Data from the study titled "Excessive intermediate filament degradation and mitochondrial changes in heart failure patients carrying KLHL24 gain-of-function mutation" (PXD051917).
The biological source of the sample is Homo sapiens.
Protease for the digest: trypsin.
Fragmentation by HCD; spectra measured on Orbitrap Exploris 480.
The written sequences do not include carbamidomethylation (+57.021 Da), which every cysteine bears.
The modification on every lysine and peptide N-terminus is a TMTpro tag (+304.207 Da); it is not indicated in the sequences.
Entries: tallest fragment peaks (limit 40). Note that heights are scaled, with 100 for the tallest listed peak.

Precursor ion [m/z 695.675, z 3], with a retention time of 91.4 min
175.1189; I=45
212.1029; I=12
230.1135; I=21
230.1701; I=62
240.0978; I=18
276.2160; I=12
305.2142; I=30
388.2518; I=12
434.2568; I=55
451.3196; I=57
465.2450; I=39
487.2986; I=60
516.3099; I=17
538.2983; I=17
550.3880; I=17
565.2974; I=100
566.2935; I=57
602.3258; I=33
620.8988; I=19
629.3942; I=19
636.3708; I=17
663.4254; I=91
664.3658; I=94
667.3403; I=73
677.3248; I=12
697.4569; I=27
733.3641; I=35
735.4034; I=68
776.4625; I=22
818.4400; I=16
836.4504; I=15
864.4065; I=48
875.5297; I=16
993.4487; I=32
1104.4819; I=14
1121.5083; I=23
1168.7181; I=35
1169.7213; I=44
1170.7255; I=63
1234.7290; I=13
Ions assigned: y1 (175.1189), int. TQ-H2O (212.1029), int. TQ (230.1135), cleaved tag (305.2142), b1 (434.2568), y4 (487.2986), b2 (565.2974), y5 (602.3258), a3 (636.3708), b3 (664.3658), y6 (733.3641), b4 (735.4034), b5-H2O (818.4400), b5 (836.4504), y7 (864.4065), y8 (993.4487), y9-NH3 (1104.4819), y9 (1121.5083)
ID: EMVATQQEMMDAQLR
Estimated probability: 0.99
Molecular formula: C79[13C]7H146N22[15N]2O29S3; Calculated mass: 2084.0025 Da; Protein match: NADH dehydrogenase [ubiquinone] 1 beta subcomplex subunit 7 (NDUFB7, P17568); Neutral mass: 2084.003 Da; Residues whose order the peaks leave open: A12-L14